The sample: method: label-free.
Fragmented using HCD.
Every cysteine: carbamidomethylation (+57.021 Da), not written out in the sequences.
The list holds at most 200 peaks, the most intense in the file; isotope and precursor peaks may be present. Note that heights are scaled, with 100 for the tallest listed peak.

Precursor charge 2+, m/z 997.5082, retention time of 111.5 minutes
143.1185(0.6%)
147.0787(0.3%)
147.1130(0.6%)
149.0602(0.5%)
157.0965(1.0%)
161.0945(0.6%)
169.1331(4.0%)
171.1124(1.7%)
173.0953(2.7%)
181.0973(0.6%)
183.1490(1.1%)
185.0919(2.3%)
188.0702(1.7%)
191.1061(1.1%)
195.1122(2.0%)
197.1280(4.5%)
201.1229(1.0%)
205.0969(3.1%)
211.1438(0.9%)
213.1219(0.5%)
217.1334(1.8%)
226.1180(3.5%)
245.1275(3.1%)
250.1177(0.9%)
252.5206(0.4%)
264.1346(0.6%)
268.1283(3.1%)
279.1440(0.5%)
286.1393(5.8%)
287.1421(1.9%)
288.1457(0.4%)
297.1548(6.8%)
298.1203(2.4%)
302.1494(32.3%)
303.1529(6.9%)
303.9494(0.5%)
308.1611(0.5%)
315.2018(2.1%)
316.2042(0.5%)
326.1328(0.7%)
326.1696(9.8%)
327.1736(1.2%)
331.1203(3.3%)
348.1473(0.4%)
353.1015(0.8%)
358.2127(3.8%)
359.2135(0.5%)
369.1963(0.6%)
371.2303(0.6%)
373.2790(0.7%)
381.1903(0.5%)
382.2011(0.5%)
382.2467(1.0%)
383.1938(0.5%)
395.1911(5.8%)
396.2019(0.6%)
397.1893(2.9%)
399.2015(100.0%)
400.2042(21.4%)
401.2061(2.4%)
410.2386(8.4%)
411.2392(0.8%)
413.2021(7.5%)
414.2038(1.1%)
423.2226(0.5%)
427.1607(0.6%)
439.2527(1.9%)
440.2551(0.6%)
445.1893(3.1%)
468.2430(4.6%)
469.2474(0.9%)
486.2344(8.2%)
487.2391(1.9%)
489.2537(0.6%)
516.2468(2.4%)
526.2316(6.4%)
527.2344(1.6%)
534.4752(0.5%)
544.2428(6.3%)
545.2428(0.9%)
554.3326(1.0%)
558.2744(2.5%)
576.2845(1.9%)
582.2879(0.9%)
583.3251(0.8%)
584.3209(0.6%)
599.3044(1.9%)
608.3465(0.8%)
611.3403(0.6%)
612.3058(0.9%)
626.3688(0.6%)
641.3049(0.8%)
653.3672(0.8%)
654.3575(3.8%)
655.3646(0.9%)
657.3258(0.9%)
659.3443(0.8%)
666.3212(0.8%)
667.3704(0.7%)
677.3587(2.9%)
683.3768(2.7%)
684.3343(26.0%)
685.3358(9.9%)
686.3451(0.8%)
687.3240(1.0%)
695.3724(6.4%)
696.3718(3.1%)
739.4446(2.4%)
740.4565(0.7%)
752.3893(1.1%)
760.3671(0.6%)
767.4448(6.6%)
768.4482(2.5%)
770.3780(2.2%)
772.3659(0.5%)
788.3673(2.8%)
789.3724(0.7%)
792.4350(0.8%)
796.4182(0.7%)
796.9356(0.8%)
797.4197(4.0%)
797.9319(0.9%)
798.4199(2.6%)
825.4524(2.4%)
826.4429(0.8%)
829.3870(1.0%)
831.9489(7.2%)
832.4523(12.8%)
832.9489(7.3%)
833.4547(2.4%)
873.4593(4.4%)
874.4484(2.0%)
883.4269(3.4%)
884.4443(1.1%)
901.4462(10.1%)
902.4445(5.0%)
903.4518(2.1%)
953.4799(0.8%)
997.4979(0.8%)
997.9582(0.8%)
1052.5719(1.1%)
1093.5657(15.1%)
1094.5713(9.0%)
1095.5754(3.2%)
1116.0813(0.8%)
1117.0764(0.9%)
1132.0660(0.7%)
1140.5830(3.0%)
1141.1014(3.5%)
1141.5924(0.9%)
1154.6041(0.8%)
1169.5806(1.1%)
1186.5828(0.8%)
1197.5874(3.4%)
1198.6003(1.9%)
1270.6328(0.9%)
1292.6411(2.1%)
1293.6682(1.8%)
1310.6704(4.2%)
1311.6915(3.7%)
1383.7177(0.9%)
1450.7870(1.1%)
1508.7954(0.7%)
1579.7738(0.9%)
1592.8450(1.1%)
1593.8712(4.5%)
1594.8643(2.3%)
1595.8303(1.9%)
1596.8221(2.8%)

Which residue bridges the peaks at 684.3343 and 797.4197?
Observed difference: 113.0854. Matching residue: leucine or isoleucine (L/I). Residue mass: 113.0841.

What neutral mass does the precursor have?
Subtract 1.00728 from the m/z and multiply the result by 2: 1993.002 Da.

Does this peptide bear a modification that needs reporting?
No modifications to list.

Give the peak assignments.
205.0969 (y1) | 302.1494 (y2) | 399.2015 (y3) | 486.2344 (y4) | 684.3343 (y6) | 797.4197 (y7) | 1093.5657 (y10) | 197.1280 (b2) | 326.1696 (b3) | 413.2021 (b4) | 544.2428 (b5) | 788.3673 (b7) | 901.4462 (b8) | 1197.5874 (b11) | 1310.6704 (b12) | 381.1903 (y3-H2O) | 666.3212 (y6-H2O) | 308.1611 (b3-H2O) | 395.1911 (b4-H2O) | 526.2316 (b5-H2O) | 169.1331 (a2) | 516.2468 (a5) | 760.3671 (a7) | 157.0965 (int SP-CO) | 183.1490 (int LP-CO) | 185.0919 (int SP) | 195.1122 (int PP) | 211.1438 (int LP) | 217.1334 (int PF-CO) | 226.1180 (int PQ) | 245.1275 (int PF) | 268.1283 (int PTS-H2O) | 286.1393 (int PTS) | 297.1548 (int PQA) | 358.2127 (int PFL) | 383.1938 (int PTSP) | 410.2386 (int LPQA) | 489.2537 (int MPFL) | 583.3251 (int PFLPQ) | 654.3575 (int PFLPQA) | 287.1421 (int PTS iso1) | 288.1457 (int PTS iso2) | 303.1529 (y2 iso1) | 327.1736 (b3 iso1) | 359.2135 (int PFL iso1) | 400.2042 (y3 iso1) | 401.2061 (y3 iso2) | 411.2392 (int LPQA iso1) | 414.2038 (b4 iso1) | 487.2391 (y4 iso1) | 527.2344 (b5-H2O iso1) | 545.2428 (b5 iso1) | 655.3646 (int PFLPQA iso1) | 685.3358 (y6 iso1) | 686.3451 (y6 iso2) | 789.3724 (b7 iso1) | 798.4199 (y7 iso1) | 902.4445 (b8 iso1) | 903.4518 (b8 iso2) | 1094.5713 (y10 iso1) | 1095.5754 (y10 iso2) | 1198.6003 (b11 iso1)

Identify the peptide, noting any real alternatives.
PVESMPFLPQALPTSPPW
Reliability: confident, 99%
Competing matches: none found

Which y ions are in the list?
y1, y2, y3, y4, y6, y7 and y10.